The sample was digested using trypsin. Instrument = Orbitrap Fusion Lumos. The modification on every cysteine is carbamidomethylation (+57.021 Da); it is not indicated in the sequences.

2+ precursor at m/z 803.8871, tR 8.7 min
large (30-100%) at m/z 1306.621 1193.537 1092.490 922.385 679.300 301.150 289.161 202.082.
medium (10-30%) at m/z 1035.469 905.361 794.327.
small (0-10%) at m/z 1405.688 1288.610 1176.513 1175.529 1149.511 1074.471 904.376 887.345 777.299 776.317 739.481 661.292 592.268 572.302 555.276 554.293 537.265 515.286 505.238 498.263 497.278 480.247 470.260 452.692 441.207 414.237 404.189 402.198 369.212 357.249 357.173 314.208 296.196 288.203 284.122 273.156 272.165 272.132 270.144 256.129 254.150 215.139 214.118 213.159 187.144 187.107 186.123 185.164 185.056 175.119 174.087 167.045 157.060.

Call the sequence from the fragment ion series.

Precursor m/z 803.8871 at 2+ works out to 1605.760 Da neutral mass.

Start at 19.018 (water plus a proton) and follow the y series from the C-terminus:
y1 175.119: +156.101 = R
y2 289.161: +114.042 = N
y3 404.189: +115.028 = D
y4 505.238: +101.049 = T
y5 592.268: +87.030 = S
y6 679.300: +87.032 = S
y7 794.327: +115.027 = D
y8 922.385: +128.058 = Q
y9 1035.469: +113.084 = L/I
y10 1092.490: +57.021 = G
y11 1193.537: +101.047 = T
y12 1306.621: +113.084 = L/I
y13 1405.688: +99.067 = V
Final y -> MH+: 201.08 = a gap, perhaps N + S

b series, read from the N-terminus, starting from a proton (1.007):
b2 202.082: +201.075 = a gap, perhaps N + S
b3 301.150: +99.068 = V
b4 414.237: +113.087 = L/I
b5 515.286: +101.049 = T
b6 572.302: +57.016 = G

From these steps alone: [201.075 Da]VLTGLQDSSTDNR. L is written for L/I.

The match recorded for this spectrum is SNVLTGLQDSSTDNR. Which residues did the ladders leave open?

201.075 = SN (calculated 201.075)
Total: 1605.759 Da calculated, 1605.760 Da from the precursor.

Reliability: firm, 99%
Assignments:
a2 174.087
y1 175.119
b2-NH3 185.056
int. VL-CO 185.164
int. NV-CO 186.123
int. LT-CO 187.144
b2 202.082
int. VL 213.159
int. NV 214.118
int. LT 215.139
y2-NH3 272.132
a3 273.156
b3-NH3 284.122
y2 289.161
int. VLT-H2O 296.196
b3 301.150
int. VLT 314.208
y3 404.189
b4 414.237
y8-H2O^2 452.692
y4 505.238
b5 515.286
b6-H2O 554.293
b6-NH3 555.276
b6 572.302
y5 592.268
y6-H2O 661.292
y6 679.300
y7-H2O 776.317
y7-NH3 777.299
y7 794.327
y8-H2O 904.376
y8-NH3 905.361
y8 922.385
y9 1035.469
y10-H2O 1074.471
y10 1092.490
y11-H2O 1175.529
y11-NH3 1176.513
y11 1193.537
y12-H2O 1288.610
y12 1306.621
y13 1405.688